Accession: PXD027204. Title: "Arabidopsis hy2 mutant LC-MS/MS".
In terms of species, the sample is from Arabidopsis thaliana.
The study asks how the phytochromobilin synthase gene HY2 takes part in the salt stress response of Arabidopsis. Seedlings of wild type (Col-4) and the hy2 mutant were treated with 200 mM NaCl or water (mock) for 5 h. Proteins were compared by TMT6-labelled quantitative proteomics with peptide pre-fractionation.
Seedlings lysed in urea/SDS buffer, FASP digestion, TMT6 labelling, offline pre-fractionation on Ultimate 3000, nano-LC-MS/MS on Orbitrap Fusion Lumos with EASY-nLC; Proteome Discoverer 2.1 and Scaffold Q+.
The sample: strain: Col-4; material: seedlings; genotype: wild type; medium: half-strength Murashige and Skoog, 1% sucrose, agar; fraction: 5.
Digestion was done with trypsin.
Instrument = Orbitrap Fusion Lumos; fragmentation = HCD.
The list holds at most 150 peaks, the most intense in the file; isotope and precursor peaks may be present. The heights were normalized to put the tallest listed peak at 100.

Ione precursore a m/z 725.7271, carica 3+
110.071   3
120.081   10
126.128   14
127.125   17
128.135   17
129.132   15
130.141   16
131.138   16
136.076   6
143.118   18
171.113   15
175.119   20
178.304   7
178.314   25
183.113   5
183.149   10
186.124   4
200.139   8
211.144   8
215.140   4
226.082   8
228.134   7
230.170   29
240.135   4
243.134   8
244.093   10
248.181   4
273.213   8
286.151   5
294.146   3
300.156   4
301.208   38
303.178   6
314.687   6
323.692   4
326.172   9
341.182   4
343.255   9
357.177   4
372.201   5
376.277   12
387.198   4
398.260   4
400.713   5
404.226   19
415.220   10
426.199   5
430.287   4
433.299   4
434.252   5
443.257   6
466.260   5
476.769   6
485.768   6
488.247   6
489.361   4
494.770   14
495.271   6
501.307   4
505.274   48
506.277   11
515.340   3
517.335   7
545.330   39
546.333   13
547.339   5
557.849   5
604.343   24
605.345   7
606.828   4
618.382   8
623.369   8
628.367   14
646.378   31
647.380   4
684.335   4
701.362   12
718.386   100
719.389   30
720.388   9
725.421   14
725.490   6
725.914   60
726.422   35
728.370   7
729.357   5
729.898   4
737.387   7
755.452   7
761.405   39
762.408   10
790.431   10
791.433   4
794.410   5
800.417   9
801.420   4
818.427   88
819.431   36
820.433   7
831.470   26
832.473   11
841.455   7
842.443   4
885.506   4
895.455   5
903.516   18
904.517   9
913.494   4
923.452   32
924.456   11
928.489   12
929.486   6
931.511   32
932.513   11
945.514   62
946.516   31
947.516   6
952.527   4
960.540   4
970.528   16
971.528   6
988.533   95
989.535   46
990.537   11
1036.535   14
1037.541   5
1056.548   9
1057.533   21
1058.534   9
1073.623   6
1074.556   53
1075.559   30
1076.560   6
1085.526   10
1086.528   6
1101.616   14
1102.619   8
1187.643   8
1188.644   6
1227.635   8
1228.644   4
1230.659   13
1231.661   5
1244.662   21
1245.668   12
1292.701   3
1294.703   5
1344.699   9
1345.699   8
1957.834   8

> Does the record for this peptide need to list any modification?
Yes, specifically a TMT 6/10/11-plex tag on the N-terminus and deamidation on N5.

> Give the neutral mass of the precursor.
It comes to 2174.159 Da, via (m/z − 1.00728) × 3.

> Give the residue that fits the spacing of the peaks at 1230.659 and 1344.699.
Gap: 114.040 | Match: asparagine (N) | Residue mass: 114.043

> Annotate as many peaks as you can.
175.119 y1, 303.178 y2, 404.226 y3, 505.274 y4, 604.343 y5, 718.386 y6, 831.470 y7, 945.514 y8, 1074.556 y9, 1187.643 y10, 1244.662 y11, 301.208 b1, 398.260 b2, 545.330 b3, 646.378 b4, 761.405 b5, 818.427 b6, 931.511 b7, 988.533 b8, 1101.616 b9, 1230.659 b10, 1344.699 b11, 286.151 y2-NH3, 387.198 y3-NH3, 488.247 y4-NH3, 701.362 y6-NH3, 928.489 y8-NH3, 1056.548 y9-H2O, 1057.533 y9-NH3, 1227.635 y11-NH3, 628.367 b4-H2O, 800.417 b6-H2O, 913.494 b7-H2O, 970.528 b8-H2O, 273.213 a1, 517.335 a3, 618.382 a4, 790.431 a6, 903.516 a7, 960.540 a8, 1073.623 a9, 143.118 int(GL-CO), 171.113 int(GL), 200.139 int(NI-CO), 215.140 int(LE-CO), 226.082 int(EN-H2O), 228.134 int(NI), 243.134 int(LE), 244.093 int(EN), 300.156 int(GLE), 357.177 int(LEN), 120.081 F immonium, 230.170 cleaved tag, 126.128 reporter, 127.125 reporter, 128.135 reporter, 129.132 reporter, 130.141 reporter, 131.138 reporter, 506.277 y4 isotope, 546.333 b3 isotope, 547.339 b3 2nd isotope, 605.345 y5 isotope, 647.380 b4 isotope, 719.389 y6 isotope, 720.388 y6 2nd isotope, 762.408 b5 isotope, 791.433 a6 isotope, 801.420 b6-H2O isotope, 819.431 b6 isotope, 820.433 b6 2nd isotope, 832.473 y7 isotope, 904.517 a7 isotope, 929.486 y8-NH3 isotope, 932.513 b7 isotope, 946.516 y8 isotope, 947.516 y8 2nd isotope, 971.528 b8-H2O isotope, 989.535 b8 isotope, 990.537 b8 2nd isotope, 1058.534 y9-NH3 isotope, 1075.559 y9 isotope, 1076.560 y9 2nd isotope, 1102.619 b9 isotope, 1188.644 y10 isotope, 1228.644 y11-NH3 isotope, 1231.661 b10 isotope, 1245.668 y11 isotope, 1345.699 b11 isotope

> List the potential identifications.
(tmt)-APFTN(deam)GLGLENINVTTQR
Confidence: very high
Close rivals: nothing close

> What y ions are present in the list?
y1, y2, y3, y4, y5, y6, y7, y8, y9, y10 and y11.

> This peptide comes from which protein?
Dihydrolipoyl dehydrogenase 2, chloroplastic (LPD2, F4JLP5), residues 356 to 373 (shared; other genes: 3).